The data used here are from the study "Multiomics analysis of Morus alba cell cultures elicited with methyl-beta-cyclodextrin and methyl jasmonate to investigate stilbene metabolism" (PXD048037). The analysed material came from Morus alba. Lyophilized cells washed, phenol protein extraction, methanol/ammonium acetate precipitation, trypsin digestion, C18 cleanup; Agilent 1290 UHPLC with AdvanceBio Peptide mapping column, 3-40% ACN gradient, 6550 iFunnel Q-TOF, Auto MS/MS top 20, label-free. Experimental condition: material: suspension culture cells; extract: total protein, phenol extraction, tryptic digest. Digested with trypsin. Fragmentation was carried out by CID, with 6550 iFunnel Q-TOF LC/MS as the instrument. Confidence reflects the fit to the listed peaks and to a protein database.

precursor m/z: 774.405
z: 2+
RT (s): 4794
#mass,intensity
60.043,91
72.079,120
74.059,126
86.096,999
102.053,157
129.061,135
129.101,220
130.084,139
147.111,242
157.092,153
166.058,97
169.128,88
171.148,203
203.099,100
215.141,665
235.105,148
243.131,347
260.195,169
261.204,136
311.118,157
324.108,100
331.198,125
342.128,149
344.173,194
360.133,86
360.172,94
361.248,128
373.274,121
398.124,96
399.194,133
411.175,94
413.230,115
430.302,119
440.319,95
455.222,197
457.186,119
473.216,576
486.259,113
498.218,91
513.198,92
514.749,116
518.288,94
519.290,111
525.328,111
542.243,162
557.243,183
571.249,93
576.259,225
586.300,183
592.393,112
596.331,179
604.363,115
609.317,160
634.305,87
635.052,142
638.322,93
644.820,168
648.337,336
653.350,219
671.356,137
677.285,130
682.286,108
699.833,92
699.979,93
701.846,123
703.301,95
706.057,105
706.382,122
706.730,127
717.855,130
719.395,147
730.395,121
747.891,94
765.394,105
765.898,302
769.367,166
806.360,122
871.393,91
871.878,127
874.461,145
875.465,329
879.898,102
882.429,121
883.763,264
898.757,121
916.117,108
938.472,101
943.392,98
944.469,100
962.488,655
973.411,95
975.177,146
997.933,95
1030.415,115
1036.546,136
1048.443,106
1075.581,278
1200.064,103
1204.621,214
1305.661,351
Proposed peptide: IETELSNICDGILK, 99%
Modifications: none
Calculated monoisotopic mass: 1546.7913 Da
Explained intensity: 48%
Order taken from the database: N7-I8, C9-D10
Peaks accounted for:
immonium S 60.043
immonium T 74.059
immonium L/I 86.096
immonium E 102.053
y1-H2O 129.101
y1-NH3 130.084
y1 147.111
a2 215.141
b2 243.131
y2 260.195
b3 344.173
y3 373.274
y4 430.302
b4-H2O 455.222
b4 473.216
b5 586.300
y12-NH3(2+) 644.820
y6 648.337
y12(2+) 653.350
y13(2+) 717.855
p-H2O(2+) 765.394
p-NH3(2+) 765.898
b7-H2O 769.367
y8 875.465
y9-H2O 944.469
y9 962.488
y10 1075.581
y11 1204.621
y12 1305.661